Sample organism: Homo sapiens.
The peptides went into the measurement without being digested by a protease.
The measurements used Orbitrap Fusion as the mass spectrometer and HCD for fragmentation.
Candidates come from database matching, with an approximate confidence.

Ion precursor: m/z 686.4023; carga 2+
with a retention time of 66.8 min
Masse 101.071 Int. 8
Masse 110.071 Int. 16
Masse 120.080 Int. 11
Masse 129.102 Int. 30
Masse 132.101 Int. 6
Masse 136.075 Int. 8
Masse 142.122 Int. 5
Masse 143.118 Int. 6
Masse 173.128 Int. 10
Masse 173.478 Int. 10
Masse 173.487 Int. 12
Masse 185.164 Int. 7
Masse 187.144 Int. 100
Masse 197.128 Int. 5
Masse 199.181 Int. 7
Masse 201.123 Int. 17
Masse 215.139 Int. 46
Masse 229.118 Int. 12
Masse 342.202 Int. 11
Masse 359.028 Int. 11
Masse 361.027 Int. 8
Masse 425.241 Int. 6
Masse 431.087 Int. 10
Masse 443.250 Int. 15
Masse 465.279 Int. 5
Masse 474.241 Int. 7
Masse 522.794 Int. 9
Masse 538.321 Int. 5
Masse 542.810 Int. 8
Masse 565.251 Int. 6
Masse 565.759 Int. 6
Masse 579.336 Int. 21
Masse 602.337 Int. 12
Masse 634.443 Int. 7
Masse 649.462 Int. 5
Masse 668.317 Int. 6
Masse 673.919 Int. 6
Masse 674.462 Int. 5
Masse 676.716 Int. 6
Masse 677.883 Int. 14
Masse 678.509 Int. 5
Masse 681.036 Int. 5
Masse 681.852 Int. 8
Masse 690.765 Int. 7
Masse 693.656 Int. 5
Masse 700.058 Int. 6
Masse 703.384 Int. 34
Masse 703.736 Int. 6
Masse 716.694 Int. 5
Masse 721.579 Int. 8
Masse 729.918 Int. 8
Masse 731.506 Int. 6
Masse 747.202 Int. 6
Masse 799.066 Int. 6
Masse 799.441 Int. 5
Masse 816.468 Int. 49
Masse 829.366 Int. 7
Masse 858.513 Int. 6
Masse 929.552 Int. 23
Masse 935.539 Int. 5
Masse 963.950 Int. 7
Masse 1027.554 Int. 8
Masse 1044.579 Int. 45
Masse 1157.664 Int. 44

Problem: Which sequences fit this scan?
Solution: TIIDILTKRNNA (very strong, 99%)

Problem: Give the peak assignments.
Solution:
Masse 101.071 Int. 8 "?"
Masse 110.071 Int. 16 "?"
Masse 120.080 Int. 11 "?"
Masse 129.102 Int. 30 "?"
Masse 132.101 Int. 6 "?"
Masse 136.075 Int. 8 "?"
Masse 142.122 Int. 5 "?"
Masse 143.118 Int. 6 "?"
Masse 173.128 Int. 10 "?"
Masse 173.478 Int. 10 "?"
Masse 173.487 Int. 12 "?"
Masse 185.164 Int. 7 "?"
Masse 187.144 Int. 100 "a2"
Masse 197.128 Int. 5 "b2-H2O"
Masse 199.181 Int. 7 "?"
Masse 201.123 Int. 17 "internal-ID-CO"
Masse 215.139 Int. 46 "b2"
Masse 229.118 Int. 12 "internal-ID"
Masse 342.202 Int. 11 "internal-IID"
Masse 359.028 Int. 11 "?"
Masse 361.027 Int. 8 "?"
Masse 425.241 Int. 6 "b4-H2O"
Masse 431.087 Int. 10 "?"
Masse 443.250 Int. 15 "b4"
Masse 465.279 Int. 5 "y8^2+"
Masse 474.241 Int. 7 "y4"
Masse 522.794 Int. 9 "y9^2+"
Masse 538.321 Int. 5 "b5-H2O"
Masse 542.810 Int. 8 "?"
Masse 565.251 Int. 6 "?"
Masse 565.759 Int. 6 "?"
Masse 579.336 Int. 21 "y10^2+"
Masse 602.337 Int. 12 "y5"
Masse 634.443 Int. 7 "?"
Masse 649.462 Int. 5 "?"
Masse 668.317 Int. 6 "?"
Masse 673.919 Int. 6 "?"
Masse 674.462 Int. 5 "?"
Masse 676.716 Int. 6 "?"
Masse 677.883 Int. 14 "p-NH3^2+"
Masse 678.509 Int. 5 "?"
Masse 681.036 Int. 5 "?"
Masse 681.852 Int. 8 "?"
Masse 690.765 Int. 7 "?"
Masse 693.656 Int. 5 "?"
Masse 700.058 Int. 6 "?"
Masse 703.384 Int. 34 "y6"
Masse 703.736 Int. 6 "?"
Masse 716.694 Int. 5 "?"
Masse 721.579 Int. 8 "?"
Masse 729.918 Int. 8 "?"
Masse 731.506 Int. 6 "?"
Masse 747.202 Int. 6 "?"
Masse 799.066 Int. 6 "?"
Masse 799.441 Int. 5 "y7-NH3"
Masse 816.468 Int. 49 "y7"
Masse 829.366 Int. 7 "?"
Masse 858.513 Int. 6 "?"
Masse 929.552 Int. 23 "y8"
Masse 935.539 Int. 5 "?"
Masse 963.950 Int. 7 "?"
Masse 1027.554 Int. 8 "y9-NH3"
Masse 1044.579 Int. 45 "y9"
Masse 1157.664 Int. 44 "y10"

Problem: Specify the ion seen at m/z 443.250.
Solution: The identity of the m/z 443.250 peak is b4: the first 4 residues (TIID), charge 1+.

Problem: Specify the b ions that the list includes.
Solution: b2 and b4.

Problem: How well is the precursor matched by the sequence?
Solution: The deviation from the calculated m/z of 686.4014 is +1.4 ppm.